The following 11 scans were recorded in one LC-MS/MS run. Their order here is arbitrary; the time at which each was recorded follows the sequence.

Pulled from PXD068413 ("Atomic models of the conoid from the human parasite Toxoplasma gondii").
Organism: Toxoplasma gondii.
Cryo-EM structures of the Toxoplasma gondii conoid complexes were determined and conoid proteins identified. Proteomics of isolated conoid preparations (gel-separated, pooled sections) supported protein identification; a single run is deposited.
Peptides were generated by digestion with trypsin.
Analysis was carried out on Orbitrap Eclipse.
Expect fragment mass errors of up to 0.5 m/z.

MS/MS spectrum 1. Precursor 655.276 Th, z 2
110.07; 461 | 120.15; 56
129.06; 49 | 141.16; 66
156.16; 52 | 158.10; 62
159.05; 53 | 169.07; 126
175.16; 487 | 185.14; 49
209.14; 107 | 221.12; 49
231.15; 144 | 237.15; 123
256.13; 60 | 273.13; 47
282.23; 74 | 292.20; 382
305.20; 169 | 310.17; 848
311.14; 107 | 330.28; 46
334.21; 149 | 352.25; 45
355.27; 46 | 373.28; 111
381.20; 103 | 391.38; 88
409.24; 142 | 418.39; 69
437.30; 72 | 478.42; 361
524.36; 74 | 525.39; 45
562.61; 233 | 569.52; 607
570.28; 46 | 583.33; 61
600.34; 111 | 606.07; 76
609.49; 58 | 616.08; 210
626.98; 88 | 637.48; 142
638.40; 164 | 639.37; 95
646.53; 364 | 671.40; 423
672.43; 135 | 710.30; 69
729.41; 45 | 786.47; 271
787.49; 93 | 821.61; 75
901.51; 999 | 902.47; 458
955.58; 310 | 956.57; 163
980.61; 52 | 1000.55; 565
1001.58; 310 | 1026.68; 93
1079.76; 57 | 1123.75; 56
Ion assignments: y(1) +R = 175.16, y(3) +FD = 437.30, y(4) +Y = 600.34, y(5) +A = 671.40, y(6) +D = 786.47, y(7) +D = 901.51, y(8) +V = 1000.55, y(9)^2 +H = 569.52, y(10)^2 +D = 626.98, b(3) +GDH = 310.17, b(4) +V = 409.24, b(5) +D = 524.36, b(7) +DA = 710.30, y(1)-NH3 = 158.10, y(2)-NH3 = 273.13, y(4)-NH3 = 583.33, b(3)-H2O = 292.20, b(4)-H2O = 391.38, a(3) = 282.23, a(4) = 381.20, prec-H2O^2 = 646.53, H immonium = 110.07, F immonium = 120.15, y(5) M+1 = 672.43, y(6) M+1 = 787.49, y(7) M+1 = 902.47, y(8) M+1 = 1001.58
Best hit: GDHVDDAYFDR
Chance of being right: 99%
tR = 27.7 min

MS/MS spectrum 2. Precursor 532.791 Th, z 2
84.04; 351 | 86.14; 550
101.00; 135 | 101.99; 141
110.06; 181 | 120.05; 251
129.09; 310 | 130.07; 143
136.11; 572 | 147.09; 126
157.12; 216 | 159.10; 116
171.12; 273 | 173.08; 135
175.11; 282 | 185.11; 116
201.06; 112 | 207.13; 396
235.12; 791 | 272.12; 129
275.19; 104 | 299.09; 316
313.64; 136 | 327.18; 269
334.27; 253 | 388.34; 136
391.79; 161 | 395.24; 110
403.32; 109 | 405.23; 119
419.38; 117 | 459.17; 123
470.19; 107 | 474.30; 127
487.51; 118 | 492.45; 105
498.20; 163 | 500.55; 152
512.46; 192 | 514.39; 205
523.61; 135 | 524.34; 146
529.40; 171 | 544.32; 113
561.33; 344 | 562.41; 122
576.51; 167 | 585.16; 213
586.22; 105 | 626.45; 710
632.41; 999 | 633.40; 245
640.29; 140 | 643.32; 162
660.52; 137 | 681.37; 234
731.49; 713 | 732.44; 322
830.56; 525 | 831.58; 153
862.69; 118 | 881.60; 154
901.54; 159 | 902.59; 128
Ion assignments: y(1) +R = 175.11, y(3) +VE = 403.32, y(4) +A = 474.30, y(5) +S = 561.33, y(6) +A = 632.41, y(7) +V = 731.49, y(8) +V = 830.56, y(9) +A = 901.54, b(2) +YA = 235.12, b(3) +V = 334.27, y(5)-NH3 = 544.32, a(2) = 207.13, a(4) = 405.23, y(5) M+1 = 562.41, y(6) M+1 = 633.40, y(7) M+1 = 732.44, y(8) M+1 = 831.58
Best hit: YAVVASAVER
Chance of being right: 99%
tR = 30.4 min

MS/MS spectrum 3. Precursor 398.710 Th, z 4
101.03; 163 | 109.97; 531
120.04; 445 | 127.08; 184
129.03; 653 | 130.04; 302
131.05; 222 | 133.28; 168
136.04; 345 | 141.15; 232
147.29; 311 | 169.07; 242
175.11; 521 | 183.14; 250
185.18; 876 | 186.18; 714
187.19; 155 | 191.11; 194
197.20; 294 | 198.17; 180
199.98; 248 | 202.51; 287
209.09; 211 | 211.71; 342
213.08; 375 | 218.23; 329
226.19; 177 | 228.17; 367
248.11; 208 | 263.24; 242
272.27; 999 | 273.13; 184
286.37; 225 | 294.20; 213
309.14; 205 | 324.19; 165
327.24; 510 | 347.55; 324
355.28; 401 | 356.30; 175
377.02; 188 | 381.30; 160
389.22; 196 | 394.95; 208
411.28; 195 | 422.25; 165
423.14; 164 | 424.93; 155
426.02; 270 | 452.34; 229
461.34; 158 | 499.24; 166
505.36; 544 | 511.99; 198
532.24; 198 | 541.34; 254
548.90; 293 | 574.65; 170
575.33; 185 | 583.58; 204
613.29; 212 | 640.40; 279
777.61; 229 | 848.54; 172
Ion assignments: y(1) +K = 147.29, y(2) +A = 218.23, y(3) +H = 355.28, y(4) +W = 541.34, y(5) +V = 640.40, y(6) +H = 777.61, y(7) +A = 848.54, y(7)^2 = 424.93, b(2) +VI = 213.08, b(3) +N = 327.24, a(2) = 185.18, H immonium = 109.97
Best hit: VINVASC(+57.02)AHVWHAK
Chance of being right: 99%
tR = 32.5 min

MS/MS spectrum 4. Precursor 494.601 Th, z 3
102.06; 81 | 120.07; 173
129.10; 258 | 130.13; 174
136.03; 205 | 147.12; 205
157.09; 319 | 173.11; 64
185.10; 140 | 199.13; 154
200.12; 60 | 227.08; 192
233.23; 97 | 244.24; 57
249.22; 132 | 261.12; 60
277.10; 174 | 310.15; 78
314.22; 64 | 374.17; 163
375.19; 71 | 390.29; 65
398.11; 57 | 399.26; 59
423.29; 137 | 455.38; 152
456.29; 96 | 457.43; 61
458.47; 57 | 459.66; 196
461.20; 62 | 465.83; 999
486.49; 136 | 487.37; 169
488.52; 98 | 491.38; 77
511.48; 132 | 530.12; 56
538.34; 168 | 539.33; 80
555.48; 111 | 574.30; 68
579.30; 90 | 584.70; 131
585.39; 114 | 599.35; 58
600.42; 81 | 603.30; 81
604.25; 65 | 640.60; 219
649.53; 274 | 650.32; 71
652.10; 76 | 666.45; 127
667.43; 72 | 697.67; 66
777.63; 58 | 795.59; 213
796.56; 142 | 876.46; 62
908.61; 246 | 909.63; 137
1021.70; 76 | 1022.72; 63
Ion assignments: y(1) +K = 147.12, y(2) +Y = 310.15, y(3) +L = 423.29, y(4) +D = 538.34, y(5) +K = 666.45, y(6) +E = 795.59, y(7) +I = 908.61, y(8) +I = 1021.70, y(8)^2 = 511.48, y(10)^2 +EF = 649.53, y(11)^3 +P = 465.83, b(2) +SP = 185.10, b(3) +E = 314.22, b(4) +F = 461.20, b(5) +I = 574.30, y(1)-H2O = 129.10, a(2) = 157.09, F immonium = 120.07, Y immonium = 136.03, y(4) M+1 = 539.33, y(5) M+1 = 667.43, y(6) M+1 = 796.56, y(7) M+1 = 909.63, y(8) M+1 = 1022.72
Best hit: SPEFIIEKDLYK
Chance of being right: 99%
tR = 61.0 min

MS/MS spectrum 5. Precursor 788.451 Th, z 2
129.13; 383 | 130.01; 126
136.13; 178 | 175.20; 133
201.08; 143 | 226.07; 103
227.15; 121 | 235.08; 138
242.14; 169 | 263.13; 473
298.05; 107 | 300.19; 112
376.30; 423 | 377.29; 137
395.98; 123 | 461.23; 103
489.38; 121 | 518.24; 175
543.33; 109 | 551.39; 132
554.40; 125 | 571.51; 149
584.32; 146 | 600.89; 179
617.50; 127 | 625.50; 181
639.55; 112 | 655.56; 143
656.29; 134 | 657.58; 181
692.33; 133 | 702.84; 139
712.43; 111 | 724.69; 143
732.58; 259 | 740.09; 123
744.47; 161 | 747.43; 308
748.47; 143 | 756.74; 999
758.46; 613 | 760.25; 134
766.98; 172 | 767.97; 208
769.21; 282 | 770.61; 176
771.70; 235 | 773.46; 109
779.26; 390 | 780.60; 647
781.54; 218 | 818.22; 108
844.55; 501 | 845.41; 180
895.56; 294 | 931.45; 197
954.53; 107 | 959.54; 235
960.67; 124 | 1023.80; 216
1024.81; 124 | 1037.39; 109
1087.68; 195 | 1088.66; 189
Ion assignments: y(1) +R = 175.20, y(4) +PVM(+15.99) = 518.24, y(6) +TK = 747.43, y(7) +P = 844.55, y(8) +D = 959.54, y(9) +K = 1087.68, y(10)^2 +L = 600.89, y(11)^2 +L = 657.58, b(2) +YV = 263.13, b(3) +L = 376.30, b(4) +L = 489.38, b(5) +K = 617.50, b(6) +D = 732.58, prec-H2O^2 = 779.26, b(3) M+1 = 377.29, y(6) M+1 = 748.47, y(7) M+1 = 845.41, y(8) M+1 = 960.67
Best hit: YVLLKDPTKPVM(+15.99)R
Chance of being right: 99%
tR = 32.5 min

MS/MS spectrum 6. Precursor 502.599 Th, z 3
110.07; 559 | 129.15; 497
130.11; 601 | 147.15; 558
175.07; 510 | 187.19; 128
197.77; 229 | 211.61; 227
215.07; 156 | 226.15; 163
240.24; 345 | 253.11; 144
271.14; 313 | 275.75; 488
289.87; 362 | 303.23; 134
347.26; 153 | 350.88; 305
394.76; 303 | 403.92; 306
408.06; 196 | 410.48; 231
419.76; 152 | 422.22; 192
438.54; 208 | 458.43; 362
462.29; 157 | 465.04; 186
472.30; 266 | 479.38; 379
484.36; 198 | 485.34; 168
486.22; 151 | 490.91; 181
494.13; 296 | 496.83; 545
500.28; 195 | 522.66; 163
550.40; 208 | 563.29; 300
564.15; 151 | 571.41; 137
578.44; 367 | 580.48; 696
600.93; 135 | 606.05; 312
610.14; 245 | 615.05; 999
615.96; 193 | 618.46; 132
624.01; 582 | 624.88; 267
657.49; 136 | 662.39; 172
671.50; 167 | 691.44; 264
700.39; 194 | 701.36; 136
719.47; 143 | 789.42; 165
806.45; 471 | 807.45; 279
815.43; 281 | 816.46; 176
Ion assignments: y(1) +K = 147.15, y(3) +SI = 347.26, y(4) +D = 462.29, y(5) +T = 563.29, y(6) +H = 700.39, y(6)^2 = 350.88, y(7) +D = 815.43, y(8)^2 +L = 465.04, b(3) +RQH = 422.22, b(3)^2 = 211.61, b(4) +G = 479.38, b(4)^2 = 240.24, b(5) +V = 578.44, b(5)^2 = 289.87, b(6) +L = 691.44, b(7) +D = 806.45, b(7)^2 = 403.92, b(8)^2 +H = 472.30, b(10)^2 +TD = 580.48, b(11)^2 +S = 624.01, b(10)-H2O^2 = 571.41, b(12)-H2O^2 = 671.50, a(5) = 550.40, a(1) or y(1)-H2O = 129.15, prec-H2O^3 = 496.83, H immonium = 110.07, b(7) M+1 = 807.45, y(7) M+1 = 816.46
Best hit: RQHGVLDHTDSIK
Chance of being right: 99%
tR = 15.0 min

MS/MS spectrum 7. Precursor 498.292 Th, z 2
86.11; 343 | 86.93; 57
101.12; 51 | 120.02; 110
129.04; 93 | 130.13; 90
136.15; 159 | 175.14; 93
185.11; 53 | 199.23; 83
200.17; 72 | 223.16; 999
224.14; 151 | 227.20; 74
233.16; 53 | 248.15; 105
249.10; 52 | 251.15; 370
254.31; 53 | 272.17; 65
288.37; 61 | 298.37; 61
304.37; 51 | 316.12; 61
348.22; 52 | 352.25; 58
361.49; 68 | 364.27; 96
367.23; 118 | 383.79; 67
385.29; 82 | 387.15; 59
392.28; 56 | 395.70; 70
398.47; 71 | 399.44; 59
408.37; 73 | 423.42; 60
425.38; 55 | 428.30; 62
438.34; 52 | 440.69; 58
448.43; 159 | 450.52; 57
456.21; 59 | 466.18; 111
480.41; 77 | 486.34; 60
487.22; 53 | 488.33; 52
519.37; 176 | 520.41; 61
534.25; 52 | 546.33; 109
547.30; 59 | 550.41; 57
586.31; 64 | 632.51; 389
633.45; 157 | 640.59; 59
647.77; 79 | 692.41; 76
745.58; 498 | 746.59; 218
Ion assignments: y(2) +TK = 248.15, y(4) +SL = 448.43, y(5) +A = 519.37, y(6) +L = 632.51, y(7) +L = 745.58, b(2) +SY = 251.15, b(3) +L = 364.27, b(2)-H2O = 233.16, a(2) = 223.16, L/I immonium = 86.11, Y immonium = 136.15, y(6) M+1 = 633.45, y(7) M+1 = 746.59
Best hit: SYLLASLTK
Chance of being right: 99%
tR = 59.3 min

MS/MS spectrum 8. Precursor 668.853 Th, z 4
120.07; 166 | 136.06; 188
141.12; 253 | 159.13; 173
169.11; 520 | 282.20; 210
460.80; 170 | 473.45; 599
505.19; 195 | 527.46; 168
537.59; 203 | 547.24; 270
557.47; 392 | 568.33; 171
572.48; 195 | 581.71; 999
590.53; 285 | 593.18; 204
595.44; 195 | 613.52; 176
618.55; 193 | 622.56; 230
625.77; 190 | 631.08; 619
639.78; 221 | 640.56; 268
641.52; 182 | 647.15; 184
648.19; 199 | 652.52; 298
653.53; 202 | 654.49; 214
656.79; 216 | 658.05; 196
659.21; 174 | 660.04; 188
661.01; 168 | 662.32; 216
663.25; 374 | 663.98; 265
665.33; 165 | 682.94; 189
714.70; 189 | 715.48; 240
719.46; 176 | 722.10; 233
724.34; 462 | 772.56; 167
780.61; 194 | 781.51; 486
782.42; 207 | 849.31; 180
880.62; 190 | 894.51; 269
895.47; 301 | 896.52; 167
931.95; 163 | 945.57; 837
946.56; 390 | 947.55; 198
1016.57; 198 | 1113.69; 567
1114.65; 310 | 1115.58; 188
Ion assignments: y(4) = 505.19, y(6) +TL = 719.46, y(8) +PE = 945.57, y(8)^2 = 473.45, y(9) +A = 1016.57, y(10) +P = 1113.69, y(10)^2 = 557.47, b(2) +TG = 159.13, b(6) = 568.33, b(7) +P = 665.33, b(9) +AI = 849.31, b(10)^2 +A = 460.80, b(13)^2 +TAS = 590.53, b(14)^2 +V = 639.78, b(16)^2 +PA = 724.34, b(17)^2 +L = 780.61, b(2)-H2O = 141.12, b(14)-H2O^2 = 631.08, y(8) M+1 = 946.56, y(10) M+1 = 1114.65
Best hit: TGGSKHPAIATASVPALPAPETLNDEK
Chance of being right: 99%
tR = 56.2 min

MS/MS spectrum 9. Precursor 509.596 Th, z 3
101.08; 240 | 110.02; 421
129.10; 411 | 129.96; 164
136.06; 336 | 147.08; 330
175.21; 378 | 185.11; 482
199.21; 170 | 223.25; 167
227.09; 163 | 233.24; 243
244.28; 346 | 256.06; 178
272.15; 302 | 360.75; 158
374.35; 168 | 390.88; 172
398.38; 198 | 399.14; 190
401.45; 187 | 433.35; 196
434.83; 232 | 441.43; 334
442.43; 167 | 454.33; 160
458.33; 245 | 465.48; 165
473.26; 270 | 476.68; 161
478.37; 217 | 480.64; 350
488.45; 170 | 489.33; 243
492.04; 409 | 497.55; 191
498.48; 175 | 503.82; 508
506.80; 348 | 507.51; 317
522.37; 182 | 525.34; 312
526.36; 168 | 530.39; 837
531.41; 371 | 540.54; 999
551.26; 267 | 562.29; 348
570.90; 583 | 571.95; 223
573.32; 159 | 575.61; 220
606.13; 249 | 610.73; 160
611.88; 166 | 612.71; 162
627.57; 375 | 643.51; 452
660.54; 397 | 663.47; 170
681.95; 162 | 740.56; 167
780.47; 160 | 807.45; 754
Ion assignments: y(1) +R = 175.21, y(5) = 473.26, y(6) +G = 530.39, y(7) +I = 643.51, y(8) +H = 780.47, y(8)^2 = 390.88, y(9)^2 +T = 441.43, y(10)^2 +T = 492.04, y(11)^2 +P = 540.54, y(12)^2 +M = 606.13, b(7)^2 = 374.35, a(1) = 101.08, y(4)-H2O or y(12)-H2O^3 = 398.38, prec-H2O^3 = 503.82, H immonium = 110.02, y(6) M+1 = 531.41
Best hit: QTSMPTTHIGGLAGR
Chance of being right: 99%
tR = 35.4 min

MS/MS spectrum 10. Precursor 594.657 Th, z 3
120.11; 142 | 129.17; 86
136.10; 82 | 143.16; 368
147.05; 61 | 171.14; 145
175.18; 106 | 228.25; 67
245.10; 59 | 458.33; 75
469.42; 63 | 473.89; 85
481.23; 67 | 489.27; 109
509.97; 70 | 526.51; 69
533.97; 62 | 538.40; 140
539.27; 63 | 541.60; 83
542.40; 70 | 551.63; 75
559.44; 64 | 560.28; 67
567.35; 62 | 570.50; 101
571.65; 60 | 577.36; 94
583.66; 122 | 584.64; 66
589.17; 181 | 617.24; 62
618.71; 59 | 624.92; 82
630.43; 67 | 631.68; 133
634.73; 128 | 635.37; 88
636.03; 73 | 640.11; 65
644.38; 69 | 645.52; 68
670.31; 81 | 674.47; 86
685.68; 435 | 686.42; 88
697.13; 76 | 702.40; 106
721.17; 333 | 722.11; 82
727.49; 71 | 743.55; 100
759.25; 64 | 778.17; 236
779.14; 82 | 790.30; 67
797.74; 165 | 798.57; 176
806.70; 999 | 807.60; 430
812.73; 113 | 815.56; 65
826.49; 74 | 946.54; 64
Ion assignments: y(1) +R = 175.18, y(6) = 702.40, y(10)^2 = 634.73, y(11)^2 +T = 685.68, y(12)^2 +A = 721.17, y(13)^2 +N = 778.17, y(14)^2 +G = 806.70, b(2) +GL = 171.14, b(3) +G = 228.25, y(4)-NH3 = 489.27, b(13)-H2O^2 = 686.42, a(2) = 143.16, F immonium = 120.11
Best hit: GLGNATWHSRPVLAFR
Chance of being right: 99%
tR = 52.1 min

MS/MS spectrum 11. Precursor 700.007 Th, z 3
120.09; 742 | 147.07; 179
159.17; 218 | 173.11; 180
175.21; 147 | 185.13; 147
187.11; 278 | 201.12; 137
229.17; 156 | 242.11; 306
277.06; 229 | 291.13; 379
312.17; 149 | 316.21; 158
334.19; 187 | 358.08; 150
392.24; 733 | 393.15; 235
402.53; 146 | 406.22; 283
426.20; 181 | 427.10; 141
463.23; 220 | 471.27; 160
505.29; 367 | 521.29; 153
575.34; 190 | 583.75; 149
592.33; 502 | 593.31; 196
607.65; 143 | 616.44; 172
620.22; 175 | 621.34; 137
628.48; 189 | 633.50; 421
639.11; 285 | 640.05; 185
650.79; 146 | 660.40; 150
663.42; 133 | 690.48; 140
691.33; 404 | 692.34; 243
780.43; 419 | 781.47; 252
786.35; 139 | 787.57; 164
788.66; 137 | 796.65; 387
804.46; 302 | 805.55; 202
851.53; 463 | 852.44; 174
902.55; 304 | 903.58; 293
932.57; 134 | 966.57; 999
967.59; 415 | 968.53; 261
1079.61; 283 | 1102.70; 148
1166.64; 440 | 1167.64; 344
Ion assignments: y(1) +K = 147.07, y(3) +GS = 291.13, y(4) +T = 392.24, y(5) +I = 505.29, y(6) +Q = 633.50, y(7) +M(+15.99) = 780.43, y(8) +A = 851.53, y(9) +D = 966.57, y(10) +L = 1079.61, y(11) +S = 1166.64, y(11)^2 = 583.75, b(2) +AD = 187.11, b(3) +F = 334.19, b(4) +E = 463.23, b(5) +E = 592.33, b(6) +V = 691.33, b(7) +L = 804.46, b(8) +Q = 932.57, y(6)-NH3 = 616.44, b(3)-H2O = 316.21, b(7)-H2O = 786.35, a(2) = 159.17, F immonium = 120.09, y(4) M+1 = 393.15, b(5) M+1 = 593.31, y(7) M+1 = 781.47, b(7) M+1 = 805.55, y(8) M+1 = 852.44, y(9) M+1 = 967.59, y(11) M+1 = 1167.64
Best hit: ADFEEVLQSLDAM(+15.99)QITGSK
Chance of being right: 99%
tR = 94.7 min